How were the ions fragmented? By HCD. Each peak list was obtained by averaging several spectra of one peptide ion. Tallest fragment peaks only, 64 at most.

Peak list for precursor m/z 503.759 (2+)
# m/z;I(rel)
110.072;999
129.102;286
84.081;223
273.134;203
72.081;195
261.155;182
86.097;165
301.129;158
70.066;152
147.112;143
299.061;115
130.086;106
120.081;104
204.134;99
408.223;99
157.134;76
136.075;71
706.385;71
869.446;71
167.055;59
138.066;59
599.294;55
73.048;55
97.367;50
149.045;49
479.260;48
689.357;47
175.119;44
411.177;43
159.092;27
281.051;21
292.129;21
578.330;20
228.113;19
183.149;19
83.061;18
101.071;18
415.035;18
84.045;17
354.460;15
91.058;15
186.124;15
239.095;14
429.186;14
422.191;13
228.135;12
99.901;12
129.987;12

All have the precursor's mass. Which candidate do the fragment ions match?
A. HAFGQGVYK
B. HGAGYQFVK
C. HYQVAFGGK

Choice C, HYQVAFGGK. Count the b and y ions that match: 2 for A, 3 for B and 11 for C.

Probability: 0.99
Peaks accounted for: [(147.112, "y1"), (204.134, "y2"), (261.155, "y3"), (408.223, "y4"), (479.260, "y5"), (578.330, "y6"), (706.385, "y7"), (869.446, "y8"), (301.129, "b2"), (429.186, "b3"), (599.294, "b5"), (129.102, "y1-H2O"), (130.086, "y1-NH3"), (186.124, "y2-H2O"), (689.357, "y7-NH3"), (411.177, "b3-H2O"), (422.191, "b8-NH3++"), (273.134, "a2"), (228.135, "int. QV"), (292.129, "int. YQ"), (72.081, "imm(V)"), (84.045, "imm(Q-NH3)"), (84.081, "imm(K-NH3)"), (101.071, "imm(Q)"), (110.072, "imm(H)"), (120.081, "imm(F)"), (136.075, "imm(Y)")]